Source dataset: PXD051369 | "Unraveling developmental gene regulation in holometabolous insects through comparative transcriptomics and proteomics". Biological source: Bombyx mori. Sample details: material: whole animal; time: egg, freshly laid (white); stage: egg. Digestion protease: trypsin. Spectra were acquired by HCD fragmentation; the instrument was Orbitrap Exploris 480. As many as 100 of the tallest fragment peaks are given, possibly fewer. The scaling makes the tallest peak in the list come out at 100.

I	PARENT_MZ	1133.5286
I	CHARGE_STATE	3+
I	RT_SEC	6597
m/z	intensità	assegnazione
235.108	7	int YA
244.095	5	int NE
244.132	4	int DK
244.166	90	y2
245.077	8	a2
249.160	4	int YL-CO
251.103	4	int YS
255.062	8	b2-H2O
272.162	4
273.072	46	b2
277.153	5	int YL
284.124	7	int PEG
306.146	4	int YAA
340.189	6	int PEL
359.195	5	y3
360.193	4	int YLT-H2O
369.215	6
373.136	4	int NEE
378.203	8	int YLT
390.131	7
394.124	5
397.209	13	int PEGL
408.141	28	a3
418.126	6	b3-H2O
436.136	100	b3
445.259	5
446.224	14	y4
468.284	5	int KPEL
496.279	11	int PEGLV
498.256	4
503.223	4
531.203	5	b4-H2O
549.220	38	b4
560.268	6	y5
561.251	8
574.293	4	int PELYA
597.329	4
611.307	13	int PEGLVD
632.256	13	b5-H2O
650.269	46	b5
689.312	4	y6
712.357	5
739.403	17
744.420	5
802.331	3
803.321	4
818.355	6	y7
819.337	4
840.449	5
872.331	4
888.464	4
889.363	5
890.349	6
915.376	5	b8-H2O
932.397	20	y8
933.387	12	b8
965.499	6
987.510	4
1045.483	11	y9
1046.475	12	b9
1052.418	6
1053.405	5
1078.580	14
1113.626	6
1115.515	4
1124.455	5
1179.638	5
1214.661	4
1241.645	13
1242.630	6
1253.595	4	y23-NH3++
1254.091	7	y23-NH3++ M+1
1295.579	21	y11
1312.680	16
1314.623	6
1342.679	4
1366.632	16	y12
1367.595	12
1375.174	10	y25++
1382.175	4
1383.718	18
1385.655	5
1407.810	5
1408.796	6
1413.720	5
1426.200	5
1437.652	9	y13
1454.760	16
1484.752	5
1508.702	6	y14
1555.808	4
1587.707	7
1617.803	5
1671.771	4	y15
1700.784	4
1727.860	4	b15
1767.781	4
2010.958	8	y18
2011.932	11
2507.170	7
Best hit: (ac)-DDYLTPEGLVDKPELYAAAYSLNEENSDPK
Match probability: 90%
Mods: acetylation on the N-terminus
Monoisotopic mass: 3397.5725 Da
Precursor mass error: -2.5 ppm
Share of listed intensity explained: 67%
Observed mass: 3397.564 Da
Stretches of unproven order: D1-D2, P6-G8, V10-K12, P13-L15, Y20-S21, P29-K30